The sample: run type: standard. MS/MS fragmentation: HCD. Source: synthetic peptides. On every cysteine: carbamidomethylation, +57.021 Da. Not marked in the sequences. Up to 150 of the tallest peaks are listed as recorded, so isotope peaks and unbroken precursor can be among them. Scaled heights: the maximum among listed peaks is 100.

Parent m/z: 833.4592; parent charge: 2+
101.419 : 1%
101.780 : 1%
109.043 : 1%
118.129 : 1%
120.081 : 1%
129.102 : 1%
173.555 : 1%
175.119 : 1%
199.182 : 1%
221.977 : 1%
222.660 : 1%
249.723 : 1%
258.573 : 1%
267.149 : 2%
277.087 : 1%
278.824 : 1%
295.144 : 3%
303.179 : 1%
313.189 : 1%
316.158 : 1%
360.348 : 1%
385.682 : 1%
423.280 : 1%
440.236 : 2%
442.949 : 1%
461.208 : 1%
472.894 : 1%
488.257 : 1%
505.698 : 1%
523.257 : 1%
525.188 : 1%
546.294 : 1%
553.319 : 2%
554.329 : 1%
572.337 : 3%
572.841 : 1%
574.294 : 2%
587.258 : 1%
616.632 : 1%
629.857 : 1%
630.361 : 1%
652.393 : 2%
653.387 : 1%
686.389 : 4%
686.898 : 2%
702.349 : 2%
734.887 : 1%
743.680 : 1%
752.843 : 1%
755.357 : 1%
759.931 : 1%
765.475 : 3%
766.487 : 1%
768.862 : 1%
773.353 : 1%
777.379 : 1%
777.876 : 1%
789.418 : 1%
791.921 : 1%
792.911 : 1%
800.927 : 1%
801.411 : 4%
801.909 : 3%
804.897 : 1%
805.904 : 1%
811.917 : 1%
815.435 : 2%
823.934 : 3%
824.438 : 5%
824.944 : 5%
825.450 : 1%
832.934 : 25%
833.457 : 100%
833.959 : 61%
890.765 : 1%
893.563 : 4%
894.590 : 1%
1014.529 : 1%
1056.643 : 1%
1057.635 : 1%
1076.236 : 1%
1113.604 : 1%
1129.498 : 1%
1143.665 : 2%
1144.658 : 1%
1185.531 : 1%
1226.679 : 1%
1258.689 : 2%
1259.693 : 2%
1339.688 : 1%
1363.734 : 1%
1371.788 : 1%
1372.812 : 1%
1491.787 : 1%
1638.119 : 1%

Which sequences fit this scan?
FFLDSYKLVIHQR
Probability correct: 99%

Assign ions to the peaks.
mz,ion
175.12,y1+
303.18,y2+
440.24,y3+
553.32,y4+
652.39,y5+
765.48,y6+
893.56,y7+
1056.64,y8+
1143.67,y9+
572.34,y9++
1258.69,y10+
629.86,y10++
1371.79,y11+
686.39,y11++
759.93,y12++
295.14,b2+
523.26,b4+
773.35,b6+
1014.53,b8+
1113.60,b9+
1226.68,b10+
1363.73,b11+
1491.79,b12+
267.15,a2+
824.44,p-H2O++
824.94,p-NH3++
833.46,p++
120.08,immonium F
572.84,y9++ iso1
630.36,y10++ iso1
825.45,p-NH3++ iso1
833.96,p++ iso1
1144.66,y9+ iso1
1259.69,y10+ iso1

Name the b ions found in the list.
b2, b4, b6, b8, b9, b10, b11 and b12.

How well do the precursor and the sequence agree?
The mass error is 0.0 ppm, as the calculated m/z is 833.4592.